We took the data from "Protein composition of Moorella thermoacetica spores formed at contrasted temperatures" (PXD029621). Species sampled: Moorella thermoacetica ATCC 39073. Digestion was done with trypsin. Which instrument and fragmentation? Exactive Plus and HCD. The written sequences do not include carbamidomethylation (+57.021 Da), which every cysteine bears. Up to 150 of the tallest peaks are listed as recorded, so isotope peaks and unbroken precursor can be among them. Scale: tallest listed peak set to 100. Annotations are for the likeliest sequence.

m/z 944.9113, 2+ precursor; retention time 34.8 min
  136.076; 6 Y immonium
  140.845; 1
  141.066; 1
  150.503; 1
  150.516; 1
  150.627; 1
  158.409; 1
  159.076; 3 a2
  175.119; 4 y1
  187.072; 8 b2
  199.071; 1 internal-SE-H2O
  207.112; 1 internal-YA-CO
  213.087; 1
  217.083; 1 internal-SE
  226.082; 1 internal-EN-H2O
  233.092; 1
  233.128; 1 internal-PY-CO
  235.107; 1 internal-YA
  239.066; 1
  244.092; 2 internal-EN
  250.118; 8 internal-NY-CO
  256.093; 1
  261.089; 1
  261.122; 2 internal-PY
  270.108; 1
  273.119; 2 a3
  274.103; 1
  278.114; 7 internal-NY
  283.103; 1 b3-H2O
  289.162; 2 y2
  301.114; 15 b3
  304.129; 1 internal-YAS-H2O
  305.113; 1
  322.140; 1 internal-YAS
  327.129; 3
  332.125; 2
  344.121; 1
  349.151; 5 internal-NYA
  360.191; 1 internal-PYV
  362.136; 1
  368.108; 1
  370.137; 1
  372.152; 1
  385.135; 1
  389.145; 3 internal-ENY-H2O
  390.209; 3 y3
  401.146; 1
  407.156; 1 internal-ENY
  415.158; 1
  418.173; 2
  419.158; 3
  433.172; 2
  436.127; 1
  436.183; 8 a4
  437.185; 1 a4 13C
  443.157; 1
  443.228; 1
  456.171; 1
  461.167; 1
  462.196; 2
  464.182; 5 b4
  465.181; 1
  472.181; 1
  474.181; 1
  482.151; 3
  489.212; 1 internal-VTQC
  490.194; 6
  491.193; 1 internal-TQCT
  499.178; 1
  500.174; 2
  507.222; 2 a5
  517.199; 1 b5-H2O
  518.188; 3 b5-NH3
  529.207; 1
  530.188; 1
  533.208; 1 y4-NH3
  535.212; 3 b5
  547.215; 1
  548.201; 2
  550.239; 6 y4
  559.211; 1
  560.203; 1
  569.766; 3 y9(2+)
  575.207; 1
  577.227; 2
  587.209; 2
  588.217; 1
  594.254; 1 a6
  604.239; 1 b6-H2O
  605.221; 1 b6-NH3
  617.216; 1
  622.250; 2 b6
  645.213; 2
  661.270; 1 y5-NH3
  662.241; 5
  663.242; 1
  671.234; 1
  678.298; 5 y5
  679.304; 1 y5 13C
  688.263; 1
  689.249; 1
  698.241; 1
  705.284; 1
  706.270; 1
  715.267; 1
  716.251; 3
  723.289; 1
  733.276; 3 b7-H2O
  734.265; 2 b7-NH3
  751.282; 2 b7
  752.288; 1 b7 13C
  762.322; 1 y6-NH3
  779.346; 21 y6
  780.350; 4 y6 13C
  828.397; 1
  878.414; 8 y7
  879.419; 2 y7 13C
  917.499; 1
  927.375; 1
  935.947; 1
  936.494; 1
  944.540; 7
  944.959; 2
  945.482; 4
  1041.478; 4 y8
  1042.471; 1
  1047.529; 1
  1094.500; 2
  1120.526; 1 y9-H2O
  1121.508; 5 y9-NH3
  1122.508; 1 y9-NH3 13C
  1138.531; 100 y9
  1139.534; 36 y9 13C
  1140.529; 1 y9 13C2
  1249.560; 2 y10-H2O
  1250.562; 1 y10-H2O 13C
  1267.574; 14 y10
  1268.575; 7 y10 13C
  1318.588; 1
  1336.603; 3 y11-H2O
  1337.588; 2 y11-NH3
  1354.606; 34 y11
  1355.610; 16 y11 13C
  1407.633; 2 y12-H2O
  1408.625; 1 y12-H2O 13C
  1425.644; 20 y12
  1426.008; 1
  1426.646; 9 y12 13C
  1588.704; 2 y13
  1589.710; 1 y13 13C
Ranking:
  GENYASEPYVTQCTNR: 99%
Modified residues: only the fixed ones | Elemental formula: C78H117N23O30S | Precursor mass error: +1.2 ppm | Explained intensity: 81% | Neutral mass: 1887.808 Da